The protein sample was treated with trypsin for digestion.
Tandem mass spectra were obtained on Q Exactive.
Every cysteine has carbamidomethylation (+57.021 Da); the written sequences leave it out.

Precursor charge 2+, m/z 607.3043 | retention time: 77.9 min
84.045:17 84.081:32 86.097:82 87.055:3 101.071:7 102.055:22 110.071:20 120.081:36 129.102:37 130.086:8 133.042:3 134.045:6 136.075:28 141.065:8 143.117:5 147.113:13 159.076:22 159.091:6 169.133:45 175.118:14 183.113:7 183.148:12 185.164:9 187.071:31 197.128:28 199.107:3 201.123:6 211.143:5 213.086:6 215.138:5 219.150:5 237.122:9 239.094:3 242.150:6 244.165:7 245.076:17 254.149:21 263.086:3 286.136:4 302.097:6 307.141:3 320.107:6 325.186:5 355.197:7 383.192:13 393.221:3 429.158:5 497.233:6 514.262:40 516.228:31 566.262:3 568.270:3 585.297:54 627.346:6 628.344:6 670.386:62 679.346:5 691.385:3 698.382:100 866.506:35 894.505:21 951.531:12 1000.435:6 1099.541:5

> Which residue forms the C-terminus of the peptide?
Aspartate (D).

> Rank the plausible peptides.
RLEDAIPVGED (almost certain, 99%)

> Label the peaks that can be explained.
84.045: immonium E-H2O | 86.097: immonium L/I | 102.055: immonium E | 134.045: y1 | 245.076: y2-H2O | 254.149: PVG internal | 263.086: y2 | 302.097: y3-H2O | 320.107: y3 | 383.192: PVGE internal | 497.233: b4-NH3 | 514.262: b4 | 516.228: y5 | 568.270: b5-NH3 | 585.297: b5 | 670.386: a6 | 698.382: b6 | 866.506: a8 | 894.505: b8 | 951.531: b9